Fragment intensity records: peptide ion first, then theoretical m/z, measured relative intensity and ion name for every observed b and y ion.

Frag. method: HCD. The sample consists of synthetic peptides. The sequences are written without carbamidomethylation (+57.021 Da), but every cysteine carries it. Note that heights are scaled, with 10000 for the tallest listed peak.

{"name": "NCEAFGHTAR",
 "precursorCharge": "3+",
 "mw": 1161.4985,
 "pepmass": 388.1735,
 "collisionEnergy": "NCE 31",
 "peaks": [[175.12, 1899, "y1"], [242.63, 3799, "y4++"], [246.16, 1600, "y2"], [271.15, 7598, "y5++"], [275.08, 1000, "b2"], [344.68, 8101, "y6++"], [347.20, 6499, "y3"], [380.20, 9199, "y7++"], [404.12, 100, "b3"], [444.72, 1100, "y8++"], [484.26, 2300, "y4"], [524.74, 200, "y9++"], [541.28, 10000, "y5"], [688.35, 4399, "y6"], [759.39, 2000, "y7"], [888.43, 200, "y8"]]}

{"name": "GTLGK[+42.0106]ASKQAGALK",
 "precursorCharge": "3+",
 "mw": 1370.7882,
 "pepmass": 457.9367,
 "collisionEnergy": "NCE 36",
 "peaks": [[147.11, 6499, "y1"], [159.08, 3799, "b2"], [260.20, 3101, "y2"], [329.18, 400, "b4"], [331.23, 900, "y3"], [358.23, 500, "y7++"], [388.26, 2800, "y4"], [401.74, 900, "y8++"], [437.26, 1600, "y9++"], [459.29, 3401, "y5"], [499.29, 400, "b5"], [522.31, 2700, "y10++"], [550.82, 10000, "y11++"], [570.32, 2500, "b6"], [587.35, 3201, "y6"], [607.37, 3899, "y12++"], [715.45, 1899, "y7"], [785.45, 400, "b8"], [802.48, 5000, "y8"], [873.52, 7300, "y9"], [1043.62, 500, "y10"], [1100.64, 400, "y11"]]}

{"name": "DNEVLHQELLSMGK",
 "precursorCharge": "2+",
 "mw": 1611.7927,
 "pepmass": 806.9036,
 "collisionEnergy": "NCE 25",
 "peaks": [[147.11, 1400, "y1"], [204.13, 5801, "y2"], [230.08, 2700, "b2"], [335.17, 3601, "y3"], [359.12, 9302, "b3"], [422.21, 7900, "y4"], [458.19, 6802, "b4"], [521.77, 2500, "y9++"], [535.29, 2600, "y5"], [539.76, 200, "b9++"], [571.27, 2100, "b5"], [578.31, 2500, "y10++"], [596.30, 400, "b10++"], [627.85, 2600, "y11++"], [639.82, 600, "b11++"], [648.37, 1600, "y6"], [692.37, 1801, "y12++"], [708.33, 3501, "b6"], [733.85, 200, "b13++"], [749.39, 5498, "y13++"], [777.42, 2300, "y7"], [836.39, 2100, "b7"], [905.48, 4800, "y8"], [965.43, 2200, "b8"], [1042.54, 10000, "y9"], [1078.52, 3201, "b9"], [1155.62, 7100, "y10"], [1191.60, 4500, "b10"], [1254.69, 1300, "y11"], [1278.63, 2000, "b11"], [1383.73, 300, "y12"], [1409.67, 500, "b12"], [1466.69, 1000, "b13"]]}

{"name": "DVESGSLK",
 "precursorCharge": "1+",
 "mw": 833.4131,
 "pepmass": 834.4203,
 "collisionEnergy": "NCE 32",
 "peaks": [[147.11, 1899, "y1"], [215.10, 3601, "b2"], [260.20, 2900, "y2"], [344.15, 4099, "b3"], [347.23, 3401, "y3"], [404.25, 4900, "y4"], [431.18, 1600, "b4"], [488.20, 1300, "b5"], [491.28, 10000, "y5"], [575.23, 3501, "b6"], [620.33, 4399, "y6"], [688.31, 800, "b7"], [719.39, 2600, "y7"]]}

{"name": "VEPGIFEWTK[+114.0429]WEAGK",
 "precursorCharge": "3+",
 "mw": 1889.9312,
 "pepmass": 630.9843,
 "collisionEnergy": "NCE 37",
 "peaks": [[147.11, 2200, "y1"], [204.13, 5498, "y2"], [229.12, 8501, "b2"], [275.17, 7598, "y3"], [404.21, 4399, "y4"], [416.72, 500, "y6++"], [467.24, 300, "y7++"], [560.28, 400, "y8++"], [590.29, 10000, "y5"], [698.34, 400, "y10++"], [831.92, 1000, "y13++"], [832.43, 6401, "y6"], [933.48, 5200, "y7"], [1119.56, 5200, "y8"], [1248.60, 2600, "y9"], [1395.67, 2300, "y10"], [1565.77, 400, "y12"]]}

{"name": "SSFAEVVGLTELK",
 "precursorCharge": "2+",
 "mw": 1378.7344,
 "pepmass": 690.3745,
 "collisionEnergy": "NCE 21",
 "peaks": [[147.11, 1000, "y1"], [175.07, 700, "b2"], [260.20, 800, "y2"], [322.14, 2300, "b3"], [389.24, 1300, "y3"], [393.18, 2900, "b4"], [490.29, 2800, "y4"], [522.22, 2900, "b5"], [529.81, 100, "y10++"], [603.37, 3501, "y5"], [621.29, 4299, "b6"], [646.86, 100, "y12++"], [660.39, 10000, "y6"], [720.36, 2900, "b7"], [759.46, 7798, "y7"], [777.38, 600, "b8"], [858.53, 4700, "y8"], [890.46, 900, "b9"], [987.57, 4399, "y9"], [991.51, 400, "b10"], [1058.61, 3101, "y10"], [1120.55, 100, "b11"], [1205.68, 700, "y11"], [1233.64, 300, "b12"]]}

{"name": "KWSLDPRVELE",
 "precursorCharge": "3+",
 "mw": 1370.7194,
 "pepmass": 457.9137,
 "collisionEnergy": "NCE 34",
 "peaks": [[148.06, 10000, "y1"], [261.14, 1200, "y2"], [315.18, 1000, "b2"], [315.67, 100, "b5++"], [371.71, 300, "y6++"], [402.21, 700, "b3"], [442.24, 500, "b7++"], [491.78, 300, "b8++"], [515.30, 700, "b4"], [556.30, 3301, "b9++"], [612.84, 700, "b10++"], [630.32, 3899, "b5"], [742.41, 500, "y6"], [1111.59, 300, "b9"]]}

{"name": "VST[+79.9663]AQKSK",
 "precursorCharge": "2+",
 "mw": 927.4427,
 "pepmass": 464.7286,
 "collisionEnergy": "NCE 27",
 "peaks": [[147.11, 2300, "y1"], [187.11, 4199, "b2"], [234.14, 1700, "y2"], [362.24, 1700, "y3"], [368.12, 700, "b3"], [371.68, 1200, "y6++"], [415.19, 10000, "y7++"], [439.16, 300, "b4"], [490.30, 2400, "y4"], [561.34, 5000, "y5"], [567.22, 500, "b5"], [695.31, 300, "b6"], [742.35, 2100, "y6"], [782.34, 600, "b7"], [829.38, 4700, "y7"]]}

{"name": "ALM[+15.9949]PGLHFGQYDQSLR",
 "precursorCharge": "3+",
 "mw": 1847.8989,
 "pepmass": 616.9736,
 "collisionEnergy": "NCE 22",
 "peaks": [[185.13, 700, "b2"], [332.16, 900, "b3"], [503.29, 200, "y4"], [557.27, 100, "y9++"], [616.30, 400, "b11++"], [618.32, 100, "y5"], [625.80, 200, "y10++"], [710.85, 300, "y12++"], [759.38, 10000, "y13++"], [781.38, 100, "y6"], [832.90, 3501, "y14++"], [966.46, 100, "y8"]]}

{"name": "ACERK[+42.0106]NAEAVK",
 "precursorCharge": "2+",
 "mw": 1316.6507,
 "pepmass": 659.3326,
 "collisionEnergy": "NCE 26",
 "peaks": [[147.11, 5698, "y1"], [246.18, 3501, "y2"], [317.22, 3799, "y3"], [436.71, 1200, "b7++"], [479.28, 700, "y8++"], [501.23, 5400, "b8++"], [536.75, 10000, "b9++"], [586.28, 2400, "b10++"], [801.37, 400, "b6"], [872.40, 1500, "b7"], [1001.45, 5098, "b8"], [1072.48, 7900, "b9"], [1171.55, 8999, "b10"]]}

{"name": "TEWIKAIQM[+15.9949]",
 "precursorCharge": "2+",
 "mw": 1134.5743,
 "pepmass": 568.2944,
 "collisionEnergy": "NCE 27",
 "peaks": [[166.05, 3701, "y1"], [231.10, 6499, "b2"], [294.11, 1600, "y2"], [407.20, 400, "y3"], [417.18, 2800, "b3"], [453.25, 1400, "y7++"], [478.23, 600, "y4"], [530.26, 700, "b4"], [606.33, 4700, "y5"], [658.36, 200, "b5"], [719.41, 4299, "y6"], [729.39, 1000, "b6"], [842.48, 1500, "b7"], [905.49, 10000, "y7"], [970.54, 1300, "b8"], [1034.53, 200, "y8"]]}